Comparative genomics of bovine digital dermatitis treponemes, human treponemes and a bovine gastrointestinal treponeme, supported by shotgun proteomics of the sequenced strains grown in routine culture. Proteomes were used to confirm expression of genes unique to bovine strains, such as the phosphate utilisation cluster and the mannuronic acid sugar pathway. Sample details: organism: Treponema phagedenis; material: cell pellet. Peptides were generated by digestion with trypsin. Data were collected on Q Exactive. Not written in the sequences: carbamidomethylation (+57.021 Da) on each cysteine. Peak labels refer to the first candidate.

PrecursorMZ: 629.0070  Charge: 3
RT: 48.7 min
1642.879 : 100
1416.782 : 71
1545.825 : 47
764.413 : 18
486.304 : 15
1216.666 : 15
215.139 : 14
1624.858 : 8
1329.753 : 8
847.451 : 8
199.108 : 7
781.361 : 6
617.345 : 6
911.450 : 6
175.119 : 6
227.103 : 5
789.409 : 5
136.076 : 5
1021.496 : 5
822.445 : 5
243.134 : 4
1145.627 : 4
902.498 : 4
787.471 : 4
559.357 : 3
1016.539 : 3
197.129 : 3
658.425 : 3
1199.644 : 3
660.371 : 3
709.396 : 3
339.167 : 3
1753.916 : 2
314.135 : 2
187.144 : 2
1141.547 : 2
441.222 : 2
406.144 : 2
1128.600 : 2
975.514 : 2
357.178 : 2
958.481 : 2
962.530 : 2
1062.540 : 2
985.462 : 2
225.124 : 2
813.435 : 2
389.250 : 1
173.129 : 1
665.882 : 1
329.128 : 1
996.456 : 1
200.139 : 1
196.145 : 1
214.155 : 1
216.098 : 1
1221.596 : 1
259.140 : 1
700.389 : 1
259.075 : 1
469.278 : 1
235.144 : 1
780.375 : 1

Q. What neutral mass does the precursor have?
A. The neutral mass is 1883.999 Da, from (m/z − 1.00728) × 3.

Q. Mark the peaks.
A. 175.12 -> y1 +R, 389.25 -> y3 +LT, 559.36 -> y5 +GI, 658.43 -> y6 +V, 787.47 -> y7 +E, 902.50 -> y8 +D, 1145.63 -> y10 +SR, 1216.67 -> y11 +A, 1329.75 -> y12 +I, 1416.78 -> y13 +S, 1545.83 -> y14 +E, 1642.88 -> y15 +P, 243.13 -> b2 +LE, 259.14 -> y2-NH3, 1128.60 -> y10-NH3, 1199.64 -> y11-NH3, 700.39 -> y13-NH3^2+, 764.41 -> y14-H2O^2+, 1624.86 -> y15-H2O, 813.44 -> y15-NH3^2+, 1753.92 -> y16-H2O, 225.12 -> b2-H2O, 215.14 -> a2, 199.11 -> int EP-CO, 227.10 -> int EP, 314.14 -> int PES

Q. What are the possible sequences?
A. LEPESIASRDEVGILTR
How sure: 99%
Another precursor seems to contribute: EINIESALQNK (2+), giving 357.18 -> b3, 660.37 -> y6, 789.41 -> y7, 1016.54 -> y9